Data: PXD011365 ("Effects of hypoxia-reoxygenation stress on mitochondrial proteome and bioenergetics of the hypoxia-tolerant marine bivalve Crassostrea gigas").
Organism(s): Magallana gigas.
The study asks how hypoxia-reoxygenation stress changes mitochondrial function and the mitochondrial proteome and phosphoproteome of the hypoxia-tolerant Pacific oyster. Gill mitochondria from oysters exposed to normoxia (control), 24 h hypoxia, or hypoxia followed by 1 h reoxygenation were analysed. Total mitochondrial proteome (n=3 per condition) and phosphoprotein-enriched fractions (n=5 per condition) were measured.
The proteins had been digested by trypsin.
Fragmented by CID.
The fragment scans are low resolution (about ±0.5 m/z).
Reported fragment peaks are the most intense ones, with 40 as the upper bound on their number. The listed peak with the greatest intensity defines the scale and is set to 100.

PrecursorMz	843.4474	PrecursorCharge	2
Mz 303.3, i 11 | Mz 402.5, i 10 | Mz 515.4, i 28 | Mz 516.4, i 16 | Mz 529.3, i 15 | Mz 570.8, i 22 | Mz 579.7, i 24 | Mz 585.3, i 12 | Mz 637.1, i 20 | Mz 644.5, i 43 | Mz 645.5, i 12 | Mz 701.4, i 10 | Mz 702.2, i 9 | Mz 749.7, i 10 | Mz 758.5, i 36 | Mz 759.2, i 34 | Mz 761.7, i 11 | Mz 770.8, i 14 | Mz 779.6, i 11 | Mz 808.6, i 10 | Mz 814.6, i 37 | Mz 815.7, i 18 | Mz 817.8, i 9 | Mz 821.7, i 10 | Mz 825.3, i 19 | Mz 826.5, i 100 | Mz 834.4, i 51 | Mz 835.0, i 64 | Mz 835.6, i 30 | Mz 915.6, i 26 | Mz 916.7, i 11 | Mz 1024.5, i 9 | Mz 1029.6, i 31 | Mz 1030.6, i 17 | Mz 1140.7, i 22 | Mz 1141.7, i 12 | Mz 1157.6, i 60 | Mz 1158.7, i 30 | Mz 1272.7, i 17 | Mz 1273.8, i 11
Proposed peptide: GLNEDQNTGIEIVRK
ID confidence: high
Alternative assignments: none found
Mods: none
Theoretical neutral mass: 1684.8744 Da
Error: +3.5 ppm
Explained intensity: 60%
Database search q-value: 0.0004
Observed mass: 1684.880 Da
Residues whose order the peaks leave open: G1-L2, G9-I10, R14-K15
Ions assigned:
303.3,y2
402.5,y3
515.4,y4
529.3,b5
579.7,y10(2+)
637.1,y11(2+)
644.5,y5
645.5,y5+i
701.4,y12(2+)
758.5,y13(2+)
814.6,y7
815.7,y7+i
834.4,parent-H2O(2+)
915.6,y8
916.7,y8+i
1024.5,b10-H2O
1029.6,y9
1030.6,y9+i
1140.7,y10-NH3
1141.7,y10-NH3+i
1157.6,y10
1158.7,y10+i
1272.7,y11
1273.8,y11+i